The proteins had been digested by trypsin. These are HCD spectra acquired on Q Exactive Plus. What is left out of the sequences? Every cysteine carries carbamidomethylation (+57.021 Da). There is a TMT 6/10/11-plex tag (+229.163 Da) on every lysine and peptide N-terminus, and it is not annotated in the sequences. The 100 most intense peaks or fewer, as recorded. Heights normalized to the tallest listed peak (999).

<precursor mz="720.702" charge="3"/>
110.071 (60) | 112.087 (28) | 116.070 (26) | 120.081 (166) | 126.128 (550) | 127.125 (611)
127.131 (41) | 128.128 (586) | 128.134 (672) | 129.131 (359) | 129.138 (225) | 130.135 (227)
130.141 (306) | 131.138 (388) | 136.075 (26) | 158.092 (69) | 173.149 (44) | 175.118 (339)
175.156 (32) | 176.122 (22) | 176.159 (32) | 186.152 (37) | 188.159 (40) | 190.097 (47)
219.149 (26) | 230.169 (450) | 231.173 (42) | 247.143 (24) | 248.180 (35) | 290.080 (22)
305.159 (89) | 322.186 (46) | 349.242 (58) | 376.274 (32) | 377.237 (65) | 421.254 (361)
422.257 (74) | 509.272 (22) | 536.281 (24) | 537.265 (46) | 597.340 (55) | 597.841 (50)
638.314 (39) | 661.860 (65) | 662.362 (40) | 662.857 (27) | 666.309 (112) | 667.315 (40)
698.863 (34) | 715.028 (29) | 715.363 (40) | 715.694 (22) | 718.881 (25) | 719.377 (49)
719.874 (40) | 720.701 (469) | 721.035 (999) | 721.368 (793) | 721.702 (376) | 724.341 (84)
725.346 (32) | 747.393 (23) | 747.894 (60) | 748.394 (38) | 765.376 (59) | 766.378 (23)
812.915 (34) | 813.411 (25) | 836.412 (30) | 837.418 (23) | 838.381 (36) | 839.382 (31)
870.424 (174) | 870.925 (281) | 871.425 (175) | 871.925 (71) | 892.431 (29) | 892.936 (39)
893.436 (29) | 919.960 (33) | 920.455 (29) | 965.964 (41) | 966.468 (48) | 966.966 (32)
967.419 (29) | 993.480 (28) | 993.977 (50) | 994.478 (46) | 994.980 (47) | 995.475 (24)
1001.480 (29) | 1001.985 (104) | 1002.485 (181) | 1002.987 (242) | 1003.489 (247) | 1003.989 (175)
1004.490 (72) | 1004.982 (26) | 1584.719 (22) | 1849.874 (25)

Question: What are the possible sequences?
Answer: FCEVAKENGMDVFR (prob. 99%)

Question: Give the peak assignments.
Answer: imm R-NH3 112.087; imm F 120.081; reporter ion 126.128; reporter ion 127.125; reporter ion 127.131; reporter ion 128.128; reporter ion 128.134; reporter ion 129.131; reporter ion 129.138; reporter ion 130.135; reporter ion 130.141; reporter ion 131.138; y1-NH3 158.092; y1 175.118; y1 iso1 176.122; internal-VF-CO 219.149; whole tag 230.169; whole tag iso1 231.173; internal-VF 247.143; internal-CE 290.080; y2-NH3 305.159; y2 322.186; a1 349.242; b1 377.237; y3 421.254; y3 iso1 422.257; a2 509.272; y4 536.281; b2 537.265; b6++ 597.340; b6++ iso1 597.841; a3 638.314; b7++ 661.860; b7++ iso1 662.362; b3 666.309; b3 iso1 667.315; prec-NH3+++ 715.028; prec-NH3+++ iso1 715.363; prec-NH3+++ iso2 715.694; b8++ 718.881; prec+++ 720.701; prec+++ iso1 721.035; prec+++ iso2 721.368; prec+++ iso3 721.702; y6 724.341; y6 iso1 725.346; b9++ 747.393; y11++ 747.894; y11++ iso1 748.394; b4 765.376; b4 iso1 766.378; b10++ 812.915; b10++ iso1 813.411; b5 836.412; b5 iso1 837.418; y7 838.381; y7 iso1 839.382; b11++ 870.424; b11++ iso1 870.925; b11++ iso2 871.425; b11++ iso3 871.925; y13++ 892.431; y13++ iso1 892.936; y13++ iso2 893.436; b12++ 919.960; b12++ iso1 920.455; y8 967.419

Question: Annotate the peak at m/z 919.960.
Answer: The ion b12++ gives the peak at m/z 919.960; it corresponds to the first 12 residues (FCEVAKENGMDV), charge 2+.